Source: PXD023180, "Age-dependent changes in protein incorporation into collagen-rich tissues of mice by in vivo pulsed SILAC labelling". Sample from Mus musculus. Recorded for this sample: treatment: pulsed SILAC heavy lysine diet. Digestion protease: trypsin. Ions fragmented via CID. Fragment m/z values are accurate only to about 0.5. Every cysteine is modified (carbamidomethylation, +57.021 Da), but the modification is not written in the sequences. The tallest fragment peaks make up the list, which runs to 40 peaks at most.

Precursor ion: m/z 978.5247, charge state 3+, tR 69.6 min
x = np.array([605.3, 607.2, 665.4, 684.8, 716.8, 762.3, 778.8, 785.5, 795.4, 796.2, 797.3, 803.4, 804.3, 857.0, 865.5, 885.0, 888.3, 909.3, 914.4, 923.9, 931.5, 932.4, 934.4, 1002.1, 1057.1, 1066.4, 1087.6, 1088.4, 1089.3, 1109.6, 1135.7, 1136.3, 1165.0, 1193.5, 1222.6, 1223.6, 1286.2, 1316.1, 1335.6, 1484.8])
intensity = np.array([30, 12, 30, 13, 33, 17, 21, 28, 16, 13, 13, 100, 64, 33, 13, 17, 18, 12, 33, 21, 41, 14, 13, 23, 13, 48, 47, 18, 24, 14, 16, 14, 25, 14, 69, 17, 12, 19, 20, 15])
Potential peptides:
* IHISDVMPTDLPGLEDLGVQPTPLELK(+6) [0.90]
Modified residues: a heavy SILAC label on K27
Precursor mass error: -1.4 ppm
Explained intensity: 61%
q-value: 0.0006
Source protein: NADH dehydrogenase [ubiquinone] 1 alpha subcomplex subunit 9, mitochondrial (Ndufa9, Q9DC69)
Species: Mus musculus
What each peak is: {"803.4": "y7", "1222.6": "b11", "804.3": "y7 isotope", "1066.4": "b20 2+", "1087.6": "y10", "931.5": "y8", "665.4": "b6", "605.3": "y5", "785.5": "y7-H2O", "1165.0": "b22 2+", "1002.1": "b19 2+", "923.9": "b17 2+", "1088.4": "y10 isotope", "1223.6": "b11 isotope", "1109.6": "b10", "932.4": "y8 isotope", "1057.1": "b20-H2O 2+", "1286.2": "y24 2+"}